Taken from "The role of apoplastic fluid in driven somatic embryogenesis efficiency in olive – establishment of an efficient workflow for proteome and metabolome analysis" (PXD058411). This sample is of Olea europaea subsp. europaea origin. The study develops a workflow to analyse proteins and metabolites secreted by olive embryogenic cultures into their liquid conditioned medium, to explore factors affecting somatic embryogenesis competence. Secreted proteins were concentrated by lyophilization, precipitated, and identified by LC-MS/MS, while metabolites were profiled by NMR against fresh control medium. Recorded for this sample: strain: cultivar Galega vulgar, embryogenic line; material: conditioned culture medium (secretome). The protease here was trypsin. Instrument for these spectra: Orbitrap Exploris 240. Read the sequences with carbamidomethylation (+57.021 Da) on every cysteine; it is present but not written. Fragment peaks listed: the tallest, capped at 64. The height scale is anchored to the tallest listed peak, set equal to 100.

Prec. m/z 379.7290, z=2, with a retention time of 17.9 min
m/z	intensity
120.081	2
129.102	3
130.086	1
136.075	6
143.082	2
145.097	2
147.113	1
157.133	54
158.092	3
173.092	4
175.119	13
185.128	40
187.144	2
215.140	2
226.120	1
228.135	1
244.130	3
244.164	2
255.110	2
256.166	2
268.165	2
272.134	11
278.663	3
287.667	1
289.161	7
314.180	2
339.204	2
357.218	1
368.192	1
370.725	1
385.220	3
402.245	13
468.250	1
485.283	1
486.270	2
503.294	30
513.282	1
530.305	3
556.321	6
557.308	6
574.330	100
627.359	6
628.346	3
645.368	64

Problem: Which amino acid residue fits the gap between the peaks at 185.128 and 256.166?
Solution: That is a gap of 71.038, so it matches alanine (A) (residue mass 71.037).

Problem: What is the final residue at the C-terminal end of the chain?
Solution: Arginine (R)

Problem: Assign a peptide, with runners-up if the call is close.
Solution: LAATLNR (near certain, 99%)

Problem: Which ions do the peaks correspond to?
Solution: 175.119 [y1] | 289.161 [y2] | 402.245 [y3] | 503.294 [y4] | 574.330 [y5] | 287.667 [y5++] | 645.368 [y6] | 185.128 [b2] | 256.166 [b3] | 158.092 [y1-NH3] | 272.134 [y2-NH3] | 385.220 [y3-NH3] | 485.283 [y4-H2O] | 486.270 [y4-NH3] | 556.321 [y5-H2O] | 557.308 [y5-NH3] | 278.663 [y5-H2O++] | 627.359 [y6-H2O] | 628.346 [y6-NH3] | 314.180 [y6-H2O++] | 339.204 [b4-H2O] | 157.133 [a2] | 370.725 [p-H2O++] | 143.082 [int. AA] | 145.097 [int. AT-CO] | 173.092 [int. AT] | 187.144 [int. TL-CO] | 215.140 [int. TL] | 226.120 [int. AAT-H2O] | 228.135 [int. LN] | 244.130 [int. AAT]